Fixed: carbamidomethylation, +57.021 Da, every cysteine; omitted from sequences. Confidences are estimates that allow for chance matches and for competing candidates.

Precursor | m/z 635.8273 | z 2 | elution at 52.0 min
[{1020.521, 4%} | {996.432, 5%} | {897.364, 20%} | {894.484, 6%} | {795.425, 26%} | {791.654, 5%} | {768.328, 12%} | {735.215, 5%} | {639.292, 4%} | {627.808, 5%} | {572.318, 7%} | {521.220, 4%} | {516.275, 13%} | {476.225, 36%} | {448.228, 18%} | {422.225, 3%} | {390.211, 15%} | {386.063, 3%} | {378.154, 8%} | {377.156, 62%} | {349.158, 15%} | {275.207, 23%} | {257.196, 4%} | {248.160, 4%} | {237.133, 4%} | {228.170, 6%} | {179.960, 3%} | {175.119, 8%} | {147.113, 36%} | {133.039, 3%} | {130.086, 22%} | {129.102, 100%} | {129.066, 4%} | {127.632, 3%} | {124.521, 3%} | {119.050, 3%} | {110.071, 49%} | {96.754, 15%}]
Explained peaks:
y1 +K	147.113
y2 +K	275.207
y6	795.425
y7 +V	894.484
y8++ +H	516.275
b3 +[Gln->pyro-Glu]-QQH	377.156
b4 +V	476.225
b5 +Y	639.292
b6 +E	768.328
b7 +E	897.364
b8 +V	996.432
y1-H2O	129.102
y1-NH3	130.086
y2-H2O	257.196
a3	349.158
a4	448.228
VK internal	228.170
HV internal	237.133
VYEE internal	521.220
H immonium	110.071
Matches:
* [Gln->pyro-Glu]-QQHVYEEVKK	99%
Formula: C57H87N15O18 | Error: +3.7 ppm | Matched intensity: 82% | Protein match: ATP synthase subunit b (TRIADDRAFT_63741, B3RRP7) | Residues: 182-191 | Order not shown by the fragments: Q1-Q2

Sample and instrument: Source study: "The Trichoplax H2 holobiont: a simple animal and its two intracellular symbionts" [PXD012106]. In terms of species, the sample is from Trichoplax sp. H2. Experimental condition: material: whole animals. Digestion enzyme: trypsin. Instrument: Q Exactive (fragmentation by HCD).